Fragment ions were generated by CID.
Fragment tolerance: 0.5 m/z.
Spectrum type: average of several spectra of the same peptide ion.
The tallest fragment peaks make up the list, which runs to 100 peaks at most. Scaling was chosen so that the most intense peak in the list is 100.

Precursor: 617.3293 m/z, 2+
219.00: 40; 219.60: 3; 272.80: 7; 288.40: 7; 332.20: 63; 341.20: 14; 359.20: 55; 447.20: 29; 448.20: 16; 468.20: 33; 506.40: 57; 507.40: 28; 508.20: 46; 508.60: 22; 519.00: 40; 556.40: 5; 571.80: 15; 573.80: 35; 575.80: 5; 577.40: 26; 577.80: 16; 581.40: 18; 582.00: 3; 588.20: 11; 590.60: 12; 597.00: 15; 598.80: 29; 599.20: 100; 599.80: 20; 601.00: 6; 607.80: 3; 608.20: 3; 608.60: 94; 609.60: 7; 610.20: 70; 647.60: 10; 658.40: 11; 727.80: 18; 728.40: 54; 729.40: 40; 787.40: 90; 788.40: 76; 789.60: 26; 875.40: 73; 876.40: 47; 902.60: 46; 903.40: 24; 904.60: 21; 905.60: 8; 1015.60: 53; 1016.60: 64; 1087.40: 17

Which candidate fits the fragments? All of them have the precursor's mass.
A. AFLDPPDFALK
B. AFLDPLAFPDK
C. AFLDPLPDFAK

B, that is, AFLDPLAFPDK. How many b and y ions does each candidate match? 10 for A, 14 for B and 11 for C.

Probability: 0.99
Fragment assignments:
219.00  b2
332.20  b3
341.20  y3-H2O
359.20  y3
447.20  b4
506.40  y4
508.20  y9++
577.40  y5
582.00  y10++
608.60  parent-H2O++
728.40  b7
787.40  y7
875.40  b8
876.40  b8 M+1
902.60  y8
903.40  y8 M+1
1015.60  y9
1087.40  b10